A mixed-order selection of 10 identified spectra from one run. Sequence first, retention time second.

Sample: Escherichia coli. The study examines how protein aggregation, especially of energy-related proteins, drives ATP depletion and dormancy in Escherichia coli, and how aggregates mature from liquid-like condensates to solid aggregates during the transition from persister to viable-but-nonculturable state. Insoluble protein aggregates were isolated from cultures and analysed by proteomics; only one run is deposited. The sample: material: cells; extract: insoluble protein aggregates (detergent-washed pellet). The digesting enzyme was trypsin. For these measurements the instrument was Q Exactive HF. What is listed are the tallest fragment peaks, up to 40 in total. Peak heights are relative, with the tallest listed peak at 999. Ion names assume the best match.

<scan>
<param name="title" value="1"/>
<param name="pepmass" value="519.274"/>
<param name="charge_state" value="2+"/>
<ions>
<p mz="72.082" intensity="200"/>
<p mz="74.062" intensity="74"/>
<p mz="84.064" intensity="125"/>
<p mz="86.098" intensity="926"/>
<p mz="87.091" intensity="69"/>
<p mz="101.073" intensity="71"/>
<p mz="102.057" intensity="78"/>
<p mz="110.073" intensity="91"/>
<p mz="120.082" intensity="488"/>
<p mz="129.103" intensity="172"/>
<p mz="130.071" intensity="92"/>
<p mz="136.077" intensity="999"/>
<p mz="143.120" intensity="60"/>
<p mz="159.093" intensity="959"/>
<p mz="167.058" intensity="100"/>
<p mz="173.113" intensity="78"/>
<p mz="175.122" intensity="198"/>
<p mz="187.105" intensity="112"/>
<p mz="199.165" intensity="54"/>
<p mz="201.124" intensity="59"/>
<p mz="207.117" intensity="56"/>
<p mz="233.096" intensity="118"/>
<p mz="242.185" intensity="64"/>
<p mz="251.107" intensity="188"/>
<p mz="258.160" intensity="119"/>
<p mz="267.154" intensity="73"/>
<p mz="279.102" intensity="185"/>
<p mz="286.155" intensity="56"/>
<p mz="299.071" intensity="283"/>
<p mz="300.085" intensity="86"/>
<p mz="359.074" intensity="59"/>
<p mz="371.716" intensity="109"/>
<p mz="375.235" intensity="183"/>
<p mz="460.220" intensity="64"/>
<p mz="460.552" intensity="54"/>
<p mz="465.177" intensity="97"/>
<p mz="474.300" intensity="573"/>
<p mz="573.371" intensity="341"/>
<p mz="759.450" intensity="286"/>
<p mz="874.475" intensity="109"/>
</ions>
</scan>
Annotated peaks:
175.122,y1
375.235,y3
474.300,y4
573.371,y5
759.450,y6
874.475,y7
465.177,b3
371.716,y6-17(2+)
201.124,SL internal
258.160,WV-28 internal
286.155,WV internal
72.082,Imm-V
86.098,Imm-L/I
136.077,Imm-Y
159.093,Imm-W
Possible sequences: {"YDWVVSLR": "secure"}
Retention time: 36.0 min

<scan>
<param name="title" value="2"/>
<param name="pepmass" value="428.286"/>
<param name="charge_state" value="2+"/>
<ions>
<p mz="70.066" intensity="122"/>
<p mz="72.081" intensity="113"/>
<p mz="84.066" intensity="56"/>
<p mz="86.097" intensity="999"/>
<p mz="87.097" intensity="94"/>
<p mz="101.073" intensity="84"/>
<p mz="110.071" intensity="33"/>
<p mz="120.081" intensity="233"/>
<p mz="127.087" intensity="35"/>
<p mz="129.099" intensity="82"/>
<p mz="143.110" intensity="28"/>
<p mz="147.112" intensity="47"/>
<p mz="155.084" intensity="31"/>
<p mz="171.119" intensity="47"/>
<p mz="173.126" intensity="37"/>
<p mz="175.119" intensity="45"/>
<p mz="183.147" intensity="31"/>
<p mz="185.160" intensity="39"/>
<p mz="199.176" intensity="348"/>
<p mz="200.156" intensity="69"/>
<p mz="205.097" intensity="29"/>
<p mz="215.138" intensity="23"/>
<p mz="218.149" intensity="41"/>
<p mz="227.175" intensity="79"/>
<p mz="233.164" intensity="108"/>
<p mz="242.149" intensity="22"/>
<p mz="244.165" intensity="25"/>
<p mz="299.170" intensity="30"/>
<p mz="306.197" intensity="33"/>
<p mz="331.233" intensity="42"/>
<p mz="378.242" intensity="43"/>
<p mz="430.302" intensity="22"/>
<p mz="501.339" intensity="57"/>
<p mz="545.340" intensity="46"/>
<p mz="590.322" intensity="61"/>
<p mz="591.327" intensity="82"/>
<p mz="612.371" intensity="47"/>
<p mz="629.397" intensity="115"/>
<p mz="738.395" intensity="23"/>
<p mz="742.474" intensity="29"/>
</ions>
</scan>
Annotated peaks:
147.112,y1
218.149,y2
331.233,y3
430.302,y4
501.339,y5
629.397,y6
742.474,y7
227.175,b2
612.371,y6-17
242.149,LQ internal
299.170,QAV internal
72.081,Imm-V
86.097,Imm-L/I
Possible sequences: {"LLQAVLAK": "secure"}
Retention time: 29.3 min

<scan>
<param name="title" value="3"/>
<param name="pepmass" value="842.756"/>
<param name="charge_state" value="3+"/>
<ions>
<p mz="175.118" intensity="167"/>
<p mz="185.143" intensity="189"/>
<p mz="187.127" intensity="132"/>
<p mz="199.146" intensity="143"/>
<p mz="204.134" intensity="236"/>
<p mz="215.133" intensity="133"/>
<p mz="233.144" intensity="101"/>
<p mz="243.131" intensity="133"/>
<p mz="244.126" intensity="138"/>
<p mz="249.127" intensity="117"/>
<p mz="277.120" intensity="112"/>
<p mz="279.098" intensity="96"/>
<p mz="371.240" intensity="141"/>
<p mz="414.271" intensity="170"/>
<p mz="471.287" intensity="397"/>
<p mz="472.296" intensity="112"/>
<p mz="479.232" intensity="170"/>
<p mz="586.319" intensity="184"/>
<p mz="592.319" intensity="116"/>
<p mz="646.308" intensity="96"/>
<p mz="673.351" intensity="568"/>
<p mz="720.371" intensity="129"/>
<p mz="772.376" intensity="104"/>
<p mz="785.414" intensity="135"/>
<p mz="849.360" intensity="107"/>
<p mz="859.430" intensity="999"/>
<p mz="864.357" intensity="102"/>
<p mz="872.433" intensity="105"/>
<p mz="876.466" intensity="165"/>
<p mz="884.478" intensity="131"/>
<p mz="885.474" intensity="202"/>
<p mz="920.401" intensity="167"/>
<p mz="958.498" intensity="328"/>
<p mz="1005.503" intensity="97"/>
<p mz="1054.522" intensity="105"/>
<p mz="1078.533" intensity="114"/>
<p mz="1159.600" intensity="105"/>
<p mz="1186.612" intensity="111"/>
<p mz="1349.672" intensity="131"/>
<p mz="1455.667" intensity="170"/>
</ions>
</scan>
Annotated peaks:
204.134,y2
414.271,y4
586.319,y6
673.351,y7
859.430,y8
958.498,y9
1186.612,y11
1349.672,y12
479.232,b4
592.319,b5
720.371,b6
876.466,b8
279.098,YD internal
Possible sequences: {"LAMYIQGVDSVYDLVWSDGPLGK": "secure"}
Retention time: 43.8 min

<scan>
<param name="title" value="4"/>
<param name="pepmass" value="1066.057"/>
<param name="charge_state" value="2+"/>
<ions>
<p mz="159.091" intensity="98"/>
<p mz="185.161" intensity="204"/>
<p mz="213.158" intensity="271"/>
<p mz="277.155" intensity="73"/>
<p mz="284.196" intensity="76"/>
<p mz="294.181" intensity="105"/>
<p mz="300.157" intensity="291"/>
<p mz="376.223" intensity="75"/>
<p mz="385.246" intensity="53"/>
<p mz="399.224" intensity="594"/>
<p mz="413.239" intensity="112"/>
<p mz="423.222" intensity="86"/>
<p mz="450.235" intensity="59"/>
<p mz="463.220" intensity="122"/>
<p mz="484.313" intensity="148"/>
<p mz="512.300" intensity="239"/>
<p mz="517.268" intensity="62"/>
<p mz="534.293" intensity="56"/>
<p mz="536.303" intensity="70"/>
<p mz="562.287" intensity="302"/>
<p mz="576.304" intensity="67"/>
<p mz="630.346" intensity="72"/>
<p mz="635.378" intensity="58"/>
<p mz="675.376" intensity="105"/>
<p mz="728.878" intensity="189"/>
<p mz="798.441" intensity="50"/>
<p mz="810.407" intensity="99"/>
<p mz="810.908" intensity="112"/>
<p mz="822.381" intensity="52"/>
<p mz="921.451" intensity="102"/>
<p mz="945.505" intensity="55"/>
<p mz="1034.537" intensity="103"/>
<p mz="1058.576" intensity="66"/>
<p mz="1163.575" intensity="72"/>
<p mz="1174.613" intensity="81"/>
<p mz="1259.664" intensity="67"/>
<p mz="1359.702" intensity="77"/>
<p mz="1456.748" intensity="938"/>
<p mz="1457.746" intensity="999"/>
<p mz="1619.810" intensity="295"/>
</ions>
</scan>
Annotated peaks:
294.181,y2
423.222,y3
536.303,y4
635.378,y5
798.441,y6
945.505,y7
1174.613,y9
1359.702,y11
1456.748,y12
728.878,y12(2+)
1619.810,y13
810.407,y13(2+)
213.158,b2
284.196,b3
399.224,b4
512.300,b5
675.376,b6
277.155,y2-17
484.313,a5
300.157,IAD internal
376.223,YVI internal
413.239,IADI internal
463.220,ADIY internal
810.908,y13(2+) M+1
1457.746,y12 M+1
Possible sequences: {"VIADIYPGQTQFYVIEFK": "secure"}
Retention time: 41.2 min

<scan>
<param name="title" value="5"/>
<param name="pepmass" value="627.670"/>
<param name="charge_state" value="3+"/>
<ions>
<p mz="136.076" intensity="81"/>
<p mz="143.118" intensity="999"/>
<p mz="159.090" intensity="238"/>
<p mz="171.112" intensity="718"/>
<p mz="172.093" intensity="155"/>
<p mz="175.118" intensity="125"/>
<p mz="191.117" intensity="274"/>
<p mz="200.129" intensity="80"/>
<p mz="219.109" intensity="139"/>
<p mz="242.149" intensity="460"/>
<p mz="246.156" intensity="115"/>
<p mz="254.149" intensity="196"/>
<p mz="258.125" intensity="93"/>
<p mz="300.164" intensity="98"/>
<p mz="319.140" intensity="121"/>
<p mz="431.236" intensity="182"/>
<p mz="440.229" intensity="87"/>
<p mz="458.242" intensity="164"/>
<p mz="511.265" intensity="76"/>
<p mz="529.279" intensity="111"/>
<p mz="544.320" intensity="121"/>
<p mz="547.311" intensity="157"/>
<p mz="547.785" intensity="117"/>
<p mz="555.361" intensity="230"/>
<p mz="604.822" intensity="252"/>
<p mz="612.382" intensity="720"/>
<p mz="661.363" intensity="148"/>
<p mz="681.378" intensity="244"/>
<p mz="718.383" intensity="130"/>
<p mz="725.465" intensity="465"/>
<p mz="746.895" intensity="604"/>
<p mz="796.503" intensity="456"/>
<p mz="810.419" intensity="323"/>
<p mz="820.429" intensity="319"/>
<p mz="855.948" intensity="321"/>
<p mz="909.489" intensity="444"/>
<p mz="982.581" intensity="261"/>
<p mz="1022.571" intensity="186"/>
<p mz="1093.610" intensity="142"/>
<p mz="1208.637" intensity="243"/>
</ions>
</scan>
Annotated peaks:
175.118,y1
431.236,y3
544.320,y4
681.378,y5
810.419,y6
909.489,y7
1022.571,y8
1093.610,y9
547.311,y9(2+)
1208.637,y10
604.822,y10(2+)
661.363,y11(2+)
718.383,y12(2+)
746.895,y13(2+)
820.429,y14(2+)
855.948,y15(2+)
171.112,b2
242.149,b3
143.118,a2
319.140,FGN internal
Possible sequences: {"GIAFGNIDAIVEHIQQR": "secure"}
Looks chimeric with: ASIWALGPLVAR, charge 2, m/z 627.37; its peaks: y2 246.156, b4 458.242, b5 529.279, y5 555.361, y6 612.382, y7 725.465, y8 796.503, y9 982.581
Retention time: 39.2 min

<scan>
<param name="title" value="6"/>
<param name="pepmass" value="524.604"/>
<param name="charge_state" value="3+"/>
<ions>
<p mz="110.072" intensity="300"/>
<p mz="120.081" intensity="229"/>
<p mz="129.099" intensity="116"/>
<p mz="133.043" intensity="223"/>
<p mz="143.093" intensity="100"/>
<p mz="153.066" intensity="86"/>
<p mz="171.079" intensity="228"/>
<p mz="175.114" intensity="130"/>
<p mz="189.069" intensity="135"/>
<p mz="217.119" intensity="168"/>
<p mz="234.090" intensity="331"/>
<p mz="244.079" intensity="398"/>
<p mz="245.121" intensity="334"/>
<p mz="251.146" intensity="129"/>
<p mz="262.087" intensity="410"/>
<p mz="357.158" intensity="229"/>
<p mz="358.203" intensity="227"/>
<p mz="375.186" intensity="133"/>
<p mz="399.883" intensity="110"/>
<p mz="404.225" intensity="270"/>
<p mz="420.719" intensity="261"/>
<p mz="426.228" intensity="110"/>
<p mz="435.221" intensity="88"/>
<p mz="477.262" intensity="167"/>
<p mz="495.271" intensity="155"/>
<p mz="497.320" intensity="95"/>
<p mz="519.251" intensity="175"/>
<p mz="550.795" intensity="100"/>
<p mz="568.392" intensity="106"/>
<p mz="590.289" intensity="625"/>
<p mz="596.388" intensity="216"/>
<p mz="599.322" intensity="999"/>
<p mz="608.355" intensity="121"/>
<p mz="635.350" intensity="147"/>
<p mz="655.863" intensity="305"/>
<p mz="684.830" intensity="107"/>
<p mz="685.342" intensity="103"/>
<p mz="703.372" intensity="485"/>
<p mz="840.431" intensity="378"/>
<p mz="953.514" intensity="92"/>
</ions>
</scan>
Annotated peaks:
404.225,y4
519.251,y5
590.289,y6
703.372,y7
840.431,y8
420.719,y8(2+)
953.514,y9
477.262,y9(2+)
550.795,y10(2+)
599.322,y11(2+)
399.883,y11(3+)
655.863,y12(2+)
262.087,b2
435.221,b7(2+)
357.158,b3-18
133.043,a1
234.090,a2
495.271,PFLH internal
608.355,PFLHI internal
110.072,Imm-H
120.081,Imm-F
Possible sequences: {"C[Carbamidomethyl]TLPFLHIADATGR": "secure"}
Retention time: 35.8 min

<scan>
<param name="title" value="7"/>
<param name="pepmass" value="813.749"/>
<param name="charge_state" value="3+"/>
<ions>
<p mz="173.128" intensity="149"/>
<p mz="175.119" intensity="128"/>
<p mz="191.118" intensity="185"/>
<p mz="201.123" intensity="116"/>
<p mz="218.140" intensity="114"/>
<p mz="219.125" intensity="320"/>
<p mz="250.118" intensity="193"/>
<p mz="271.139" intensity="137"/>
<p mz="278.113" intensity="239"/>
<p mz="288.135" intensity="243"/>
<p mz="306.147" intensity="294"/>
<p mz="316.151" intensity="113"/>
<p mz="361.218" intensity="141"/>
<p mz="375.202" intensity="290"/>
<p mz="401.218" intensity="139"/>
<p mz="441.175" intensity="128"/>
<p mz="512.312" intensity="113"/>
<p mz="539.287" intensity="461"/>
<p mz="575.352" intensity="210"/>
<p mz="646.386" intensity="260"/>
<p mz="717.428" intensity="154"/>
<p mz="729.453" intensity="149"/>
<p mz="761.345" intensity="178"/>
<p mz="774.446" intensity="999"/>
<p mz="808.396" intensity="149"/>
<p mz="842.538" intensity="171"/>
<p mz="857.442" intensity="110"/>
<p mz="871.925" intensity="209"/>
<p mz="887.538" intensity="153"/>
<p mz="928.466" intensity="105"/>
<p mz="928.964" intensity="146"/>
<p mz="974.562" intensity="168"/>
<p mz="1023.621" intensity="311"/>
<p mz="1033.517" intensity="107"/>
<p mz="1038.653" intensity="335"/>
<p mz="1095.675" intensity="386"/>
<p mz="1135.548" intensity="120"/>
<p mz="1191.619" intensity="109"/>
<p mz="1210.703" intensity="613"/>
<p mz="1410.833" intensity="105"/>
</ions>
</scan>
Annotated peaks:
175.119,y1
361.218,y3
575.352,y5
646.386,y6
717.428,y7
774.446,y8
887.538,y9
974.562,y10
1191.619,y12
375.202,b3
857.442,b8
1135.548,b10
Possible sequences: {"FVQPGTQVYDLGC[Carbamidomethyl]SLGAATLSVR": "secure"}
Retention time: 40.3 min

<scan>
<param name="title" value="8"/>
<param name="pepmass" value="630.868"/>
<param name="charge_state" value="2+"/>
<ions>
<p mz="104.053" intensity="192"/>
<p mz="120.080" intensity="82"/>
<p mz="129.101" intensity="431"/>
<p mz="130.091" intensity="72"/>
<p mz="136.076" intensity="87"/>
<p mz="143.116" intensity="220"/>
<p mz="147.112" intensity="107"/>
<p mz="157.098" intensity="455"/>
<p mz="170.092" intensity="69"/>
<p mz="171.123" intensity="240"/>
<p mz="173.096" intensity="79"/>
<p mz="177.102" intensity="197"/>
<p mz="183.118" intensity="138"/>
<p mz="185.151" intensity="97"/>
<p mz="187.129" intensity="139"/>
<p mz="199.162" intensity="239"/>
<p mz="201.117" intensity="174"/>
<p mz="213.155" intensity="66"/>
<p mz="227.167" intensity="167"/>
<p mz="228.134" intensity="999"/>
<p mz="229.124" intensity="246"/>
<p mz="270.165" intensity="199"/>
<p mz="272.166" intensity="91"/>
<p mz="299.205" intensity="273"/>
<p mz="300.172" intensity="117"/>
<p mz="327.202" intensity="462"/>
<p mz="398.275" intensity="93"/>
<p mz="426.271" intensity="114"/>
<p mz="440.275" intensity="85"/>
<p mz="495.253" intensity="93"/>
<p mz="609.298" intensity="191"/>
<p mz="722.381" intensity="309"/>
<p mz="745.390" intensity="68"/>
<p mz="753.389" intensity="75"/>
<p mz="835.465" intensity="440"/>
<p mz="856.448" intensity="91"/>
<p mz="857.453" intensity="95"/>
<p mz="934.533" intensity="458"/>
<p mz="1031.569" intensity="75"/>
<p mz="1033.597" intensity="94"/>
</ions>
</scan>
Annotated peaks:
147.112,y1
495.253,y4
609.298,y5
722.381,y6
835.465,y7
934.533,y8
1033.597,y9
157.098,b2
228.134,b3
327.202,b4
426.271,b5
129.101,a2
299.205,a4
398.275,a5
120.080,Imm-F
Possible sequences: {"GVAVVIINSNFK": "secure"}
Retention time: 34.1 min

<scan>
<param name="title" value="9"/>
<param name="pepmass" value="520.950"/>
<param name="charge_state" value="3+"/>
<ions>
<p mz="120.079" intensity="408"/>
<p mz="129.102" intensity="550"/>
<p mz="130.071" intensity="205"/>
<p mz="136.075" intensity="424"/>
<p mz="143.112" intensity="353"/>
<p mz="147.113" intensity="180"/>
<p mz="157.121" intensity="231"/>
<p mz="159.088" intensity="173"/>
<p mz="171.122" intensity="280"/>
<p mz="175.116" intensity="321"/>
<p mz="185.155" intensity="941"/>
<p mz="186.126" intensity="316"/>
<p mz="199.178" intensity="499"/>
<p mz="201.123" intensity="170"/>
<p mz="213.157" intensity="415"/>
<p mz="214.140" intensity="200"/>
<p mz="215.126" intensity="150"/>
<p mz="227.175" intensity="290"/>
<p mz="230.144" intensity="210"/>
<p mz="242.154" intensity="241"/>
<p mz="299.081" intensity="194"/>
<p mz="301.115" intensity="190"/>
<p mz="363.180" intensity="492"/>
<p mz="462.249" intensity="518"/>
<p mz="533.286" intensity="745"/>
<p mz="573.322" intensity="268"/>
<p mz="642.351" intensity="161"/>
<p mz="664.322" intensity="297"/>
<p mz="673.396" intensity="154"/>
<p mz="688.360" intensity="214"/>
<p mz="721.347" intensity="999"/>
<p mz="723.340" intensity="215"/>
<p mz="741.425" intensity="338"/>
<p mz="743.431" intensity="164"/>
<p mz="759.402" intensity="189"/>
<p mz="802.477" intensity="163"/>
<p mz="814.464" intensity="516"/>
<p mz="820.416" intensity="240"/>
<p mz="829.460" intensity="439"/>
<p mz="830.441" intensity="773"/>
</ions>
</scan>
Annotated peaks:
175.116,y1
363.180,y3
462.249,y4
533.286,y5
664.322,y6
721.347,y7
820.416,y8
642.351,b6
741.425,b7
Possible sequences: {"SKQQIGVVGMAVMGR": "secure"}
Retention time: 31.0 min

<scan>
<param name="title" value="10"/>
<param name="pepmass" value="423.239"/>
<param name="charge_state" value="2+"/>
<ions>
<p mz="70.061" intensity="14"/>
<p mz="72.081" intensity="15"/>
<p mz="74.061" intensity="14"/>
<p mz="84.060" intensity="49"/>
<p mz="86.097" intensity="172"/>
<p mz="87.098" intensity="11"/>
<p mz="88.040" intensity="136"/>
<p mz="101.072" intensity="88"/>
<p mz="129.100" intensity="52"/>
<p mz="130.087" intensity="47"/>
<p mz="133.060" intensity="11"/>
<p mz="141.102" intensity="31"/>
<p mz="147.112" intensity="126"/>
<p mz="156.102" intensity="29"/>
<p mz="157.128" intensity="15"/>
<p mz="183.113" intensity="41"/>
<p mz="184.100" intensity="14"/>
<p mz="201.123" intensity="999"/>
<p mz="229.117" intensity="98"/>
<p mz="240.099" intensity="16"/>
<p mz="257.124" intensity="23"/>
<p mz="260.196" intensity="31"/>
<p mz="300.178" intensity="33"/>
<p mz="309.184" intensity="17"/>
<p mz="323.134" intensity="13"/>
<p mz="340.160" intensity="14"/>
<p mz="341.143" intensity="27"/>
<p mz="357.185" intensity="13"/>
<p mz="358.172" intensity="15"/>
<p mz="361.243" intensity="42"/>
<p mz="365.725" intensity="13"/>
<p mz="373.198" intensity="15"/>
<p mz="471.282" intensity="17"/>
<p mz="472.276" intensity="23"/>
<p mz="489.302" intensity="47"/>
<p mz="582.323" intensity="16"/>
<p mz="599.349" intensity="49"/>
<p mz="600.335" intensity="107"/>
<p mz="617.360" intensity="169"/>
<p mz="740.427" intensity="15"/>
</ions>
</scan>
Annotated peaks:
147.112,y1
260.196,y2
361.243,y3
489.302,y4
617.360,y5
309.184,y5(2+)
365.725,y6(2+)
229.117,b2
130.087,y1-17
472.276,y4-17
599.349,y5-18
600.335,y5-17
300.178,y5-18(2+)
88.040,a1
201.123,a2
257.124,QQ internal
340.160,QQT-18 internal
358.172,QQT internal
74.061,Imm-T
86.097,Imm-L/I
101.072,Imm-Q
Possible sequences: {"DIQQTIK": "secure"}
Retention time: 23.8 min